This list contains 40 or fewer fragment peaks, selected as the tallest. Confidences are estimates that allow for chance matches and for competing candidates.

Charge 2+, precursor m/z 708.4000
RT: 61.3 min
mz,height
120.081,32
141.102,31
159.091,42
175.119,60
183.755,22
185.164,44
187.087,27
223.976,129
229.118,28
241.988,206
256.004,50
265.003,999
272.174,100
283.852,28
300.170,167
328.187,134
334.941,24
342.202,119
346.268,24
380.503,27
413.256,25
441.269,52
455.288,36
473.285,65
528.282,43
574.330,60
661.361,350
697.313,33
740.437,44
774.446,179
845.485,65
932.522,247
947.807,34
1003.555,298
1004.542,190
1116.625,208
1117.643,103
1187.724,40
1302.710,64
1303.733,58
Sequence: LWIASALSTGQIR
Assignment confidence: 99%
Theoretical neutral mass: 1414.7932 Da
Matched intensity: 43%
Bond coverage: 10 of 12
Fragment assignments:
- 175.119: y1
- 473.285: y4
- 574.330: y5
- 661.361: y6
- 774.446: y7
- 845.485: y8
- 932.522: y9
- 1003.555: y10
- 1116.625: y11
- 1302.710: y12
- 300.170: b2
- 413.256: b3
- 272.174: a2
- 159.091: immonium W

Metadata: Species of origin: Homo sapiens. The experiment used HCD for fragmentation.